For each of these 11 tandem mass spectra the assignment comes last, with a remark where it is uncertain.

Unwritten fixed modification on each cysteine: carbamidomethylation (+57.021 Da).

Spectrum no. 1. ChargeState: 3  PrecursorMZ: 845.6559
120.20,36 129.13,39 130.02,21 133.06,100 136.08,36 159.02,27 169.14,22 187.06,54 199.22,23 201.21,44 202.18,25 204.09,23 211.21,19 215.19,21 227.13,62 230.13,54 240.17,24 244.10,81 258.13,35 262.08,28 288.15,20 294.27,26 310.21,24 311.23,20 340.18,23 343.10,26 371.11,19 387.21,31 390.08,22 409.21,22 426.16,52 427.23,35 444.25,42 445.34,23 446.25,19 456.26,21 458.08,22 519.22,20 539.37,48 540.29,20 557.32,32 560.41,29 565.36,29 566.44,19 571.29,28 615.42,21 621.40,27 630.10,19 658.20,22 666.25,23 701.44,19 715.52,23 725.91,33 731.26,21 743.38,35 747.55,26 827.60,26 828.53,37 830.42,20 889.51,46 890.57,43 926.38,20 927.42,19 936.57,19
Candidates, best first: no confident match
Observed mass: 2533.946 Da

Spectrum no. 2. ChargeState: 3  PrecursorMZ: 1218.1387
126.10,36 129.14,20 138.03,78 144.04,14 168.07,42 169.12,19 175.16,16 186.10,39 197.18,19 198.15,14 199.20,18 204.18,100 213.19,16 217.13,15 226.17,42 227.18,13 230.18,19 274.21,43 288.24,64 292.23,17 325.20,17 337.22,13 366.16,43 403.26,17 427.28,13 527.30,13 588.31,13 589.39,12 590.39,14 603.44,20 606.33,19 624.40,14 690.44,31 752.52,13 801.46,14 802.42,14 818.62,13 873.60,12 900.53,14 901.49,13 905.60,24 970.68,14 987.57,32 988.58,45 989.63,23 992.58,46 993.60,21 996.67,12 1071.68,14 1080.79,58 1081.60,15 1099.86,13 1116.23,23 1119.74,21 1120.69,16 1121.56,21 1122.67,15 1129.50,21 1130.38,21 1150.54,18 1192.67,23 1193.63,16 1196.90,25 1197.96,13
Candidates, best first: no peptide assigned
Observed mass: 3651.394 Da

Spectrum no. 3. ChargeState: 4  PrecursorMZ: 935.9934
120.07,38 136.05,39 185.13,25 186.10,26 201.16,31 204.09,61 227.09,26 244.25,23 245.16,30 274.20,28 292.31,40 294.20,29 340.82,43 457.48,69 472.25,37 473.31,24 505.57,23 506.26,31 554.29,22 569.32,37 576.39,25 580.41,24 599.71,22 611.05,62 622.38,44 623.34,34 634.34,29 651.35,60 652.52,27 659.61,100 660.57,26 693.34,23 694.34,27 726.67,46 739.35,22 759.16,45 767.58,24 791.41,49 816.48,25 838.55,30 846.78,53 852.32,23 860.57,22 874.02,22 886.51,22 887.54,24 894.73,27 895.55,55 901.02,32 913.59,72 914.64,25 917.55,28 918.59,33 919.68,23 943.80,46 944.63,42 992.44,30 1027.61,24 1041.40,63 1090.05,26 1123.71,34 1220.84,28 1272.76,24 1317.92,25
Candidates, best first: unidentified
Observed mass: 3739.944 Da

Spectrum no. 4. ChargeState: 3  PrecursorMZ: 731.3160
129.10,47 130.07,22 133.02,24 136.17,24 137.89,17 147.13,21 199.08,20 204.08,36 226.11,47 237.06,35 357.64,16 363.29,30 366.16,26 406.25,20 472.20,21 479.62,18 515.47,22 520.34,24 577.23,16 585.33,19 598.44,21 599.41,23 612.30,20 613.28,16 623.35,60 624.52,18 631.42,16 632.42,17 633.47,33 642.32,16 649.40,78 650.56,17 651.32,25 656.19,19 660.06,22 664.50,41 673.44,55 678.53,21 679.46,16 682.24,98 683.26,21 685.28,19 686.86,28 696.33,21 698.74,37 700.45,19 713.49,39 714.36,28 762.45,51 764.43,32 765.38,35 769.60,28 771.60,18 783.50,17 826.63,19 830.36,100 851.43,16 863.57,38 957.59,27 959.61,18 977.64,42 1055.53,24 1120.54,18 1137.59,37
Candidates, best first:
- KSGS(+79.97)QDFPQCNTIENTGTK: 0.65
- KS(+79.97)GSQDFPQCNTIENTGTK: 0.30
Observed mass: 2190.926 Da
Fragment matches (best match):
129.10,y1-H2O
147.13,y1
406.25,y4
520.34,y5
585.33,b6-H3PO4
599.41,b10-H2O++
631.42,y6-H2O
633.47,y11++
649.40,y6
650.56,y6 isotope
682.24,y12++
698.74,precursor-H3PO4+++
762.45,y7
830.36,b7
863.57,y8
957.59,b9-H3PO4
977.64,y9
1055.53,b9
1120.54,y10-NH3
1137.59,y10

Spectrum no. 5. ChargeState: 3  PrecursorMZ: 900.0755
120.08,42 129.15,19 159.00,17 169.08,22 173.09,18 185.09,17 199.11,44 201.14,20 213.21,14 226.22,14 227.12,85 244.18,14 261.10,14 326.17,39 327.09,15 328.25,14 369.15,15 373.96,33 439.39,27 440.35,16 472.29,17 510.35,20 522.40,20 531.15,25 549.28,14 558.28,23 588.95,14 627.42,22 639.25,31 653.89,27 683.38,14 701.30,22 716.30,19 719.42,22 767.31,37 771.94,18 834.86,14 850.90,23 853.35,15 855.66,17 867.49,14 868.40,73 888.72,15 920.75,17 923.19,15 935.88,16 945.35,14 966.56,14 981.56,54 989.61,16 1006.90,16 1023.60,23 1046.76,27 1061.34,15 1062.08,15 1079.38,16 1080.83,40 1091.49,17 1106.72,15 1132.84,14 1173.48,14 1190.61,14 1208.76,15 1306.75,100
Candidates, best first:
- TS(+79.97)TFCGTPEFLAPEVLTQEAYTR: 0.45
- T(+79.97)STFCGTPEFLAPEVLTQEAYTR: 0.30
- TST(+79.97)FCGTPEFLAPEVLTQEAYTR: 0.20
Observed mass: 2697.205 Da
Fragment matches (best match):
120.08,imm. F
439.39,y3
510.35,y4
639.25,y5
653.89,y11++
716.30,b6-H2O
767.31,y6
868.40,y7
966.56,b17++
981.56,y8
1061.34,b9
1080.83,y9
1091.49,y19++
1306.75,y11

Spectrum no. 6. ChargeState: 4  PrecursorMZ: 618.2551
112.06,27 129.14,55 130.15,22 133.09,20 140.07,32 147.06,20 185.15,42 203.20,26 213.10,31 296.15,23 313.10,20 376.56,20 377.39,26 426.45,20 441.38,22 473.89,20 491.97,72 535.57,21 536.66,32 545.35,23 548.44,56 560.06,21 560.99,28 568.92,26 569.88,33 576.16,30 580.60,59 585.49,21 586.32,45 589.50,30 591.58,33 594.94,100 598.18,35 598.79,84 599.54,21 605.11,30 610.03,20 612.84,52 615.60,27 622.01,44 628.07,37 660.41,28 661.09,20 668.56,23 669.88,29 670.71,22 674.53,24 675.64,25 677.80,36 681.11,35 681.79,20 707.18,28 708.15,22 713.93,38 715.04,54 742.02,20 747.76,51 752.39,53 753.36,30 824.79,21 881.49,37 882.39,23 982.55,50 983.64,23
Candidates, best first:
- ET(+79.97)TCSKESNEELTESCETKK: 0.40
- ETT(+79.97)CSKESNEELTESCETKK: 0.35
- ETTCSKES(+79.97)NEELTESCETKK: 0.15
- ETTCS(+79.97)KESNEELTESCETKK: 0.05
Observed mass: 2468.991 Da
Fragment matches (best match):
129.14,y1-H2O
147.06,y1
213.10,b2-H3PO4
376.56,y3 or y6++
441.38,y7++
491.97,y8++
548.44,y9++
612.84,y10++
668.56,y11-H2O++
677.80,y11++
752.39,y6
753.36,y6 isotope
881.49,y7
882.39,y7 isotope
982.55,y8

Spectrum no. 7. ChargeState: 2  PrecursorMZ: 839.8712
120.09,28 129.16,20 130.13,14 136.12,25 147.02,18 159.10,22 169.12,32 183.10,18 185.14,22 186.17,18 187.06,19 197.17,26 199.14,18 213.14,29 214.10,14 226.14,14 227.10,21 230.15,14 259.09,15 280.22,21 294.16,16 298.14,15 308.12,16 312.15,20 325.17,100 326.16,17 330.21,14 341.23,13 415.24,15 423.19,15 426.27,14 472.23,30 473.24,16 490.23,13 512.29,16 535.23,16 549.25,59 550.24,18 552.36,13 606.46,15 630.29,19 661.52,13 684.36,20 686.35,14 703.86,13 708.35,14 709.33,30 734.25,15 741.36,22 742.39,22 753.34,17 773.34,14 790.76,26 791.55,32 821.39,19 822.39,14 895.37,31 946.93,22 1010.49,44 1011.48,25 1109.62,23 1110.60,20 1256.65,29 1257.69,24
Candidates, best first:
- T(+79.97)IQFVDWCPTGFK: 0.99
Monoisotopic mass: 1677.7262 Da | Observed mass: 1677.728 Da | Order taken from the database: T1-Q3, P9-G11
Fragment matches:
120.09,imm. F
129.16,y1-H2O
147.02,y1
159.10,imm. W
197.17,b2-H3PO4
294.16,y2
325.17,b3-H3PO4
423.19,b3
472.23,b4-H3PO4
549.25,y5
550.24,y5 isotope
552.36,b4-H2O
686.35,b6-H3PO4
709.33,y6
895.37,y7
1010.49,y8
1011.48,y8 isotope
1109.62,y9
1110.60,y9 isotope
1256.65,y10
1257.69,y10 isotope

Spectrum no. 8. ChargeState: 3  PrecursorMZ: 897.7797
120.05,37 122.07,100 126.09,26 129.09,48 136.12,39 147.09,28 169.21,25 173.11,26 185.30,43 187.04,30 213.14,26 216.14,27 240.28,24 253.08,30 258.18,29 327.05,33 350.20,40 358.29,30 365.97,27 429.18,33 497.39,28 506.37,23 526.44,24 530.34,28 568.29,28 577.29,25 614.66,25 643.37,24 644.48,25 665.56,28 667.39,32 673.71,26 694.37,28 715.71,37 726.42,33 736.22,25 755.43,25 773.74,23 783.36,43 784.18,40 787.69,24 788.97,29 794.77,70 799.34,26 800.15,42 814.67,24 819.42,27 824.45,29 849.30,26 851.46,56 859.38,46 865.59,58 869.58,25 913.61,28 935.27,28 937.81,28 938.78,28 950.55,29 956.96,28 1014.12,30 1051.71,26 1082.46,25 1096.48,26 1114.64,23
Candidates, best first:
- VIHDNFGIVEGLM(+15.99)TTVHAITAT(+79.97)QK: 0.85
- VIHDNFGIVEGLM(+15.99)TTVHAIT(+79.97)ATQK: 0.10
Monoisotopic mass: 2690.3139 Da | Observed mass: 2690.317 Da | Order taken from the database: V1-I2, D4-F6, I8-Q23
Fragment matches (best match):
120.05,imm. F
129.09,y1-H2O
147.09,y1
185.30,a2
213.14,b2
258.18,y2-NH3
350.20,b3
358.29,y3-H3PO4
429.18,y4-H3PO4
526.44,y10-H3PO4++
530.34,y5-H3PO4
643.37,y6-H3PO4
726.42,b6
783.36,b7
800.15,y15-H3PO4++
851.46,y8-H3PO4
865.59,precursor-H3PO4+++
950.55,y9-H3PO4
1051.71,y10-H3PO4

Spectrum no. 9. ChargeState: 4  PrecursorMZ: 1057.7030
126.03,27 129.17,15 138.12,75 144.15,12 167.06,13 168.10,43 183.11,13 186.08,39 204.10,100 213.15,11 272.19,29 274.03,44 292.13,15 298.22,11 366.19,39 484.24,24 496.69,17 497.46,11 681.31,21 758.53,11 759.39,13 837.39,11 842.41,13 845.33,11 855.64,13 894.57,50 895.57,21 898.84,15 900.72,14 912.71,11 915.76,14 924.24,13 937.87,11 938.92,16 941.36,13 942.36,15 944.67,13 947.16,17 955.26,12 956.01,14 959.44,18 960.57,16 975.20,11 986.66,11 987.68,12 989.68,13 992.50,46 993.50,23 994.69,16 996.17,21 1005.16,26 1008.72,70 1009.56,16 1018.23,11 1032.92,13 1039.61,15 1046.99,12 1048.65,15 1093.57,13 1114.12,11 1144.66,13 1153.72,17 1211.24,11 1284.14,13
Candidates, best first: unassigned
Observed mass: 4226.783 Da

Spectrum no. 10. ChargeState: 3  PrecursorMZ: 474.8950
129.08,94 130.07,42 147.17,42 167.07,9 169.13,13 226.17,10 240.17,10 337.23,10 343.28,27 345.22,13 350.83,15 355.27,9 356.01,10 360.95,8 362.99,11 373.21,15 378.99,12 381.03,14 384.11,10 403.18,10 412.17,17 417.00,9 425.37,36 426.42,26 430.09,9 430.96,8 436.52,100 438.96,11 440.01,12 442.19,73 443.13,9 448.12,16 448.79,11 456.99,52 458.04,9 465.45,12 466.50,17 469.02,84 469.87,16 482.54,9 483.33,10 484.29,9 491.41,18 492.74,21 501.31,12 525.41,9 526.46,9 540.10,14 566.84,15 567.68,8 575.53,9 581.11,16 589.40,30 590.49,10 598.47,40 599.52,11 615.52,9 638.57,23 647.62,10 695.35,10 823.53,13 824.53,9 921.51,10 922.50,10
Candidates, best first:
- KEDKPEGQS(+79.97)PVK picked at isotope +1: 0.90
Monoisotopic mass: 1420.6599 Da | Observed mass: 1421.663 Da (M+1 peak) | Order taken from the database: E2-D3, P5-E6, G7-Q8, P10-V11
Fragment matches:
129.08,y1-H2O
147.17,y1
240.17,b2-H2O
343.28,y3
345.22,a3
373.21,b3
442.19,precursor-H3PO4+++
456.99,b8++
483.33,b4-H2O
491.41,b9-H3PO4++
501.31,b4
525.41,y9++
540.10,b10-H3PO4++ or b9++
598.47,b5 or y11-H3PO4++
638.57,b11++ or y11-H2O++
647.62,y11++
695.35,y6
823.53,y8-H3PO4
824.53,y8-H3PO4 isotope
921.51,y8

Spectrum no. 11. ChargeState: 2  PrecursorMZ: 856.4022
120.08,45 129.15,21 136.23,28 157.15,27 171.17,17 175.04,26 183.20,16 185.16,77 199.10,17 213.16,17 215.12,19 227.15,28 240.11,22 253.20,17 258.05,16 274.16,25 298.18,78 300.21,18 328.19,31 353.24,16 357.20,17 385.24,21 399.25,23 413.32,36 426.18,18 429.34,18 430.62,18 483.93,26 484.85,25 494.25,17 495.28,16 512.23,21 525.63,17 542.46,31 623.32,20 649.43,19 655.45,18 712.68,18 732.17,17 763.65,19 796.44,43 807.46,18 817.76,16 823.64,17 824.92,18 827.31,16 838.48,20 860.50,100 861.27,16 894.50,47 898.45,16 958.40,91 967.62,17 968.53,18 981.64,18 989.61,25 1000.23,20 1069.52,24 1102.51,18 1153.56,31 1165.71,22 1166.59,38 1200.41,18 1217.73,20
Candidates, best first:
- AILVDLEPGTM(+15.99)DS(+79.97)VR: 0.60
- AILVDLEPGT(+79.97)M(+15.99)DSVR: 0.35
Observed mass: 1710.790 Da
Fragment matches (best match):
157.15,a2
175.04,y1
185.16,b2
274.16,y2
298.18,b3
494.25,b5-H2O
512.23,b5
807.46,precursor-H3PO4++
860.50,y8-H3PO4
861.27,y7
958.40,y8
1102.51,y10-H3PO4
1200.41,y10

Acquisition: The sample originates from Homo sapiens. Acquired on Orbitrap Fusion Lumos. Expect fragment mass errors of up to 0.5 m/z.